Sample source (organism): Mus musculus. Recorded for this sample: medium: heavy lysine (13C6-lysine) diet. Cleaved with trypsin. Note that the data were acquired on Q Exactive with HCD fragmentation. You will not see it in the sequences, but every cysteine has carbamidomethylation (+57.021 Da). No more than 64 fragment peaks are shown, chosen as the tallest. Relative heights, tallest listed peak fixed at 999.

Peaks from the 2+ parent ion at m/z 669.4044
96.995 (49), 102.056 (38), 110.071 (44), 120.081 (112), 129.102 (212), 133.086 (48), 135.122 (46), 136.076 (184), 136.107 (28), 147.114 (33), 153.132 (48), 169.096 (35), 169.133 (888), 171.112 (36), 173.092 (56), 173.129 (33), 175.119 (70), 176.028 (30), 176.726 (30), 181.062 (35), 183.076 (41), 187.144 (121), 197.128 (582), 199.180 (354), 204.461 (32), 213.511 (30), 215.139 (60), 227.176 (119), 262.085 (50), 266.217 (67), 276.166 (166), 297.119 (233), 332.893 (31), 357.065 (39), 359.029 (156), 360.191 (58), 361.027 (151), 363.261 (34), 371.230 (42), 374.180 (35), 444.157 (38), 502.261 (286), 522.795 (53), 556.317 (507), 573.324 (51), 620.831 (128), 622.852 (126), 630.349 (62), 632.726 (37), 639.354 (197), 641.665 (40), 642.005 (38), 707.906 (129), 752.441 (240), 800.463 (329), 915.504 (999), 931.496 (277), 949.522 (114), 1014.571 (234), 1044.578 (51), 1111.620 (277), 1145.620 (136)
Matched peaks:
- y1, 153.13
- y2, 266.22
- y5, 639.35
- y6, 752.44
- y7, 915.50
- y8, 1014.57
- y9, 1111.62
- y9^2, 556.32
- b2, 227.18
- y1-H2O, 135.12
- y1-NH3, 136.11
- a2, 199.18
- internal-PVY, 360.19
- immonium Y, 136.08
Candidate: LLPVYLNCVLK[+6.0201] - confident
Modified residues: a heavy SILAC label on K11; Backbone bonds with an ion: 7 of 10; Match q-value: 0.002; Protein's organism: Mus musculus; Order taken from the database: N7-V9